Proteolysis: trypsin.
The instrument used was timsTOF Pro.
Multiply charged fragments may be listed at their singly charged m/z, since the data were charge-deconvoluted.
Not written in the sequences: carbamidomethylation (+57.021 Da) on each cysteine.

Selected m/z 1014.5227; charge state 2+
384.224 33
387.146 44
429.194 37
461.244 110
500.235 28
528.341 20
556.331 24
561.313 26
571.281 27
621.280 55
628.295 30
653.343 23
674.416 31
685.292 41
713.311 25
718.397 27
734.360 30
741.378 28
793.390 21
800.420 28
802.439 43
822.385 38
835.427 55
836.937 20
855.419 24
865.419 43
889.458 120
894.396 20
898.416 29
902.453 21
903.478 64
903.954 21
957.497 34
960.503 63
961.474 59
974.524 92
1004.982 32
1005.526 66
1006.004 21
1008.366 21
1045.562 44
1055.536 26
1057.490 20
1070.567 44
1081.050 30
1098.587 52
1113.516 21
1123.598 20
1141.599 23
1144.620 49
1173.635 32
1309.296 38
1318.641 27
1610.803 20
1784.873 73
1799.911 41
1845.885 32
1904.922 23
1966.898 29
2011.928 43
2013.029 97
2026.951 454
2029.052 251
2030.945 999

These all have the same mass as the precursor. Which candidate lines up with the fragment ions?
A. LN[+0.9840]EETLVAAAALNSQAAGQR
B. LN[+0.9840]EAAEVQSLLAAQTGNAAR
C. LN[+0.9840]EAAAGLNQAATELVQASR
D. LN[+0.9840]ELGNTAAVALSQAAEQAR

Answer C: LN[+0.9840]EAAAGLNQAATELVQASR. Match counts for b and y ions: 1 for A, 4 for B, 14 for C and 2 for D.

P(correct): 98%
What each peak is: {"461.244": "y4", "974.524": "y9", "1005.526": "prec-H2O++", "903.478": "y8", "1045.562": "y10", "802.439": "y7", "1799.911": "y18", "429.194": "b4", "957.497": "y9-NH3", "1173.635": "y11", "628.295": "b7", "800.420": "y16++", "741.378": "b8", "500.235": "b5", "571.281": "b6", "855.419": "b9", "1006.004": "prec-NH3++"}